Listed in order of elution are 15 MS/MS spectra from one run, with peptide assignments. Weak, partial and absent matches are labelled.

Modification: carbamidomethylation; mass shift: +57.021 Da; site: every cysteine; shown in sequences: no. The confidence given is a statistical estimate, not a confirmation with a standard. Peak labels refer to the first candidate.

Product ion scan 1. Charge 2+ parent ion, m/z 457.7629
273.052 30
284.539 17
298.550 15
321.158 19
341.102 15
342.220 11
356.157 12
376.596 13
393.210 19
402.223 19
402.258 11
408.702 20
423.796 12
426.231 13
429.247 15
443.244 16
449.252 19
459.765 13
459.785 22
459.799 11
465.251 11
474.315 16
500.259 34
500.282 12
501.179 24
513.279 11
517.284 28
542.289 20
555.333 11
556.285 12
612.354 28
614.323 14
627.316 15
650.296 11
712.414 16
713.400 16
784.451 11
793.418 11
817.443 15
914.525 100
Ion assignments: 402.258 (y(3)); 517.284 (y(4)); 500.259 (y(4)-NH3); 612.354 (y(5)-H2O); 712.414 (y(6)-NH3); 449.252 (precursor-NH3^2)
Proposed sequence: NAVLDARR
Certainty: 55%

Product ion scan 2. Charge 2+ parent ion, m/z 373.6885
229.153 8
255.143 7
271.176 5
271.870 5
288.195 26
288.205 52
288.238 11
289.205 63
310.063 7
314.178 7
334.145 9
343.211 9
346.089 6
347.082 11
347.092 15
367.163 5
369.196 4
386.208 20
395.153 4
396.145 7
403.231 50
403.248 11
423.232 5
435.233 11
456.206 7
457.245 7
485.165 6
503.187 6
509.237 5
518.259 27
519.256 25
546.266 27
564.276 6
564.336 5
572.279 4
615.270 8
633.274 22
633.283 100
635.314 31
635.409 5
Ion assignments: no assignments
Proposed sequence: no confident match

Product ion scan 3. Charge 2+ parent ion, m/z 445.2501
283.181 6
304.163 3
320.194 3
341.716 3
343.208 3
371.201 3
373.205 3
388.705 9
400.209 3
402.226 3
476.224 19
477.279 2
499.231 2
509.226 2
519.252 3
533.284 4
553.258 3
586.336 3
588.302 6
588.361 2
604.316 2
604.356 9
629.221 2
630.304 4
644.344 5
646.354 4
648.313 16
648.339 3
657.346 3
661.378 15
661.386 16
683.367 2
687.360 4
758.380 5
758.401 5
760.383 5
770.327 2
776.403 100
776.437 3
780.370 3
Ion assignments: no assignments
Proposed sequence: no reliable match

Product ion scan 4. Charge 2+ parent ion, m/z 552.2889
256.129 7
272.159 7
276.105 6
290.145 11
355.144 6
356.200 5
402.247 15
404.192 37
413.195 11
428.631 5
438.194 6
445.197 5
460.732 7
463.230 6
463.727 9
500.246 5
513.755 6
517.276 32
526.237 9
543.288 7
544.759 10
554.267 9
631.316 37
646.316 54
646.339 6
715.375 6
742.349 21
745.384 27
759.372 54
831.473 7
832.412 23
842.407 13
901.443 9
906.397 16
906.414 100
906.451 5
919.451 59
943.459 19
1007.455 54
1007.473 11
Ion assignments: no assignments
Proposed sequence: not identified

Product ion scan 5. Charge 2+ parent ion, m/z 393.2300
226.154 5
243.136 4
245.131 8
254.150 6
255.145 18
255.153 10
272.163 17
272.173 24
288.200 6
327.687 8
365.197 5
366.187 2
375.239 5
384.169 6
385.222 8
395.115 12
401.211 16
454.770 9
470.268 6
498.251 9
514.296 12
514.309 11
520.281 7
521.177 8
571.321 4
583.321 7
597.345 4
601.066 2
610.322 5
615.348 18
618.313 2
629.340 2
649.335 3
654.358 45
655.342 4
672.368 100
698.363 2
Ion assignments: no assignments
Proposed sequence: none found

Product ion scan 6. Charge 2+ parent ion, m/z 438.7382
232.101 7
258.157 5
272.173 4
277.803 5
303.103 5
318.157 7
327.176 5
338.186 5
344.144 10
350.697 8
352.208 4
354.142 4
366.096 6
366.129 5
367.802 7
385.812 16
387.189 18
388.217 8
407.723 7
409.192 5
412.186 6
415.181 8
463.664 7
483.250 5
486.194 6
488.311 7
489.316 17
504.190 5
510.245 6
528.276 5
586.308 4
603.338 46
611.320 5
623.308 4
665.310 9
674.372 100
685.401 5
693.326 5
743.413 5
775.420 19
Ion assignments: no assignments
Proposed sequence: unidentified

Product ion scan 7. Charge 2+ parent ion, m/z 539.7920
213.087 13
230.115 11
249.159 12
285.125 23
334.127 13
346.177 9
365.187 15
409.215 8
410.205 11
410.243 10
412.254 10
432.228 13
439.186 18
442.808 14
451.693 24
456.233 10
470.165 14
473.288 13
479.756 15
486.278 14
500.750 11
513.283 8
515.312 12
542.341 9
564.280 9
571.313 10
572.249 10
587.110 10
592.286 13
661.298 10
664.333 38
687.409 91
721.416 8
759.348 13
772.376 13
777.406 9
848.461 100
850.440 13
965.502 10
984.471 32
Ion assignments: 515.312 (y(5)); 687.409 (y(7)); 965.502 (y(9)); 249.159 (y(5)-H2O^2)
Proposed sequence: LDYTAPASIK
Certainty: 55%

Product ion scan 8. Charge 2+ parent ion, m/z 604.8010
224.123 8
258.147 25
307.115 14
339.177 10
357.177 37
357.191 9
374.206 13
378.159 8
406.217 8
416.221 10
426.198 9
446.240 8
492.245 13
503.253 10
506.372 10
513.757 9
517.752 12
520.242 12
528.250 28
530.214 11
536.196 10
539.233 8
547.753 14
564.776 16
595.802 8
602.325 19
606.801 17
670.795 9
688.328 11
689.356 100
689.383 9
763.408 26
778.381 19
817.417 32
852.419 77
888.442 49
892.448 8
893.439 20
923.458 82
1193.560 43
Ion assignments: no assignments
Proposed sequence: not identified

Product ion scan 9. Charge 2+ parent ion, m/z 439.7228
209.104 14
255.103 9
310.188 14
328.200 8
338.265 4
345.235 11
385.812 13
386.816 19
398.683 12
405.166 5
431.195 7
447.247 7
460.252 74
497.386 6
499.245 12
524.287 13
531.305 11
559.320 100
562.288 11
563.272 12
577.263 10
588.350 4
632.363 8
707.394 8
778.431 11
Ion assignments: no assignments
Proposed sequence: not identified

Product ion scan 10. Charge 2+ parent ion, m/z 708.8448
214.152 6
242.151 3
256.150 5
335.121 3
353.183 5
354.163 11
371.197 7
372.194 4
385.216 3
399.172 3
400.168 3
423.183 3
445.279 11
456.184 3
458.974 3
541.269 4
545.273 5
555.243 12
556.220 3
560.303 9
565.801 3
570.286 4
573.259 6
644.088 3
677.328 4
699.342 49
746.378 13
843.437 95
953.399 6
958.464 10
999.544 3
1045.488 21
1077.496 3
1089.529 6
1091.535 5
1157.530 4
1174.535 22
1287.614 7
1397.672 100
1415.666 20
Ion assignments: no assignments
Proposed sequence: not identified
Some peaks fit a peptide that may have been co-isolated: QLESDPWDGIGAK, charge 2, m/z 708.34; its peaks: 242.151 (b(2)); 445.279 (y(5)); 560.303 (y(6)); 746.378 (y(7)); 843.437 (y(8)); 958.464 (y(9)); 1045.488 (y(10)); 1174.535 (y(11)); 1287.614 (y(12))

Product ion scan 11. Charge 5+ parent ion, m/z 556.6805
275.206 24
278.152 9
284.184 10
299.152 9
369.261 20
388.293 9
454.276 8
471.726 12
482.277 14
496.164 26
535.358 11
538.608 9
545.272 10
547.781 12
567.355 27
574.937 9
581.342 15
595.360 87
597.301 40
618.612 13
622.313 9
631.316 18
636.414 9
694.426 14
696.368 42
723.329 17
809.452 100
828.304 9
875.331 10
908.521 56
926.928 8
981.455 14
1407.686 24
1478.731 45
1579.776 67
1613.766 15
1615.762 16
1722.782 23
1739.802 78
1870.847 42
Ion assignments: no assignments
Proposed sequence: no peptide assigned
Some peaks fit a peptide that may have been co-isolated: LVRPEVDVMCTAFHDNEETFLKK, charge 5, m/z 556.48; its peaks: 275.206 (y(2)); 369.261 (b(3)); 388.293 (y(3)); 535.358 (y(4)); 595.360 (b(5)); 694.426 (b(6)); 809.452 (b(7)); 908.521 (b(8)); 1407.686 (y(11)); 1478.731 (y(12)); 1579.776 (y(13)); 1739.802 (y(14)); 1870.847 (y(15))

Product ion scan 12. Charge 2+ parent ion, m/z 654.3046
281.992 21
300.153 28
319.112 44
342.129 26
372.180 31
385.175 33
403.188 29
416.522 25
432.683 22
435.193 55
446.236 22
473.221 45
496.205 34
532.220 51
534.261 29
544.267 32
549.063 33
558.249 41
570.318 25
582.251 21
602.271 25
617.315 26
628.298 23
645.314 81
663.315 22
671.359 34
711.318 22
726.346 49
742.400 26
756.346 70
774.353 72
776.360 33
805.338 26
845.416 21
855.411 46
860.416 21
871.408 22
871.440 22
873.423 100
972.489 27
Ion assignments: no assignments
Proposed sequence: no peptide assigned

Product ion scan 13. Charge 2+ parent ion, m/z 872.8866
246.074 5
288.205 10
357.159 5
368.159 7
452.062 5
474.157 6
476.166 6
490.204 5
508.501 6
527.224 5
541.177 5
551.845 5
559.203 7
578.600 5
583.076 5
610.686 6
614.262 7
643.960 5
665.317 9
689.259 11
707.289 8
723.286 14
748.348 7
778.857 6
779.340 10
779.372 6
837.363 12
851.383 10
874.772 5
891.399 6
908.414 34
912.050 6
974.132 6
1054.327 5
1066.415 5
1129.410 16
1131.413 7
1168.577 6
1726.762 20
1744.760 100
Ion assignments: no assignments
Proposed sequence: no confident match

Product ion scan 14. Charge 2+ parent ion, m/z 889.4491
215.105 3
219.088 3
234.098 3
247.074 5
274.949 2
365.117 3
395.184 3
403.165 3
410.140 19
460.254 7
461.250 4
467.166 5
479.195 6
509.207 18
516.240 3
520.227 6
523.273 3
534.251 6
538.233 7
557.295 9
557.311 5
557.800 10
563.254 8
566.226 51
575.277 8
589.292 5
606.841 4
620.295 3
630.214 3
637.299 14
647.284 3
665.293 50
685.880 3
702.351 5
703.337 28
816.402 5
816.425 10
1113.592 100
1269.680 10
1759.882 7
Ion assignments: no assignments
Proposed sequence: unidentified
Some peaks fit a peptide that may have been co-isolated: DMYVGVPTVIGANGVER, charge 2, m/z 888.95; its peaks: 247.074 (b(2)); 410.140 (b(3)); 460.254 (y(4)); 509.207 (b(4)); 566.226 (b(5)); 665.293 (b(6)); 702.351 (y(7))

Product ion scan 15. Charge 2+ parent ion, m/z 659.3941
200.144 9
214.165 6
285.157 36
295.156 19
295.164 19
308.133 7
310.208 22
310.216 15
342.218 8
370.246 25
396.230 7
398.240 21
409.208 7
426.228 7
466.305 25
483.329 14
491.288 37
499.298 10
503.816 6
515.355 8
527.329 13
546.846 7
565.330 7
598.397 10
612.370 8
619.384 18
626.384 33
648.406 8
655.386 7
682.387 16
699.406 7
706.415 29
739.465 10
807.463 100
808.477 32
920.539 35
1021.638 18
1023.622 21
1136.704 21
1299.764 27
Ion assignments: no assignments
Proposed sequence: no peptide assigned

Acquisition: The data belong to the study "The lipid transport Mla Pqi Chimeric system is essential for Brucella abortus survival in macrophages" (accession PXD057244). Species of origin: Brucella abortus. The study characterises Mpc, a lipid transport complex with homology to the Mla and Pqi systems, in Brucella abortus, looking at its roles in envelope stress tolerance, macrophage survival and outer membrane vesicle lipid composition. This proteomics dataset is a Strep-tag pull-down of MpcA from a strain carrying chromosomal MpcA-StrepTag, used to identify its interaction partners. Conditions of this sample: material: cell lysate; extract: Strep-tag affinity pull-down of MpcA (MagStrep XT beads). The protease here was trypsin. The spectra were recorded on timsTOF Pro.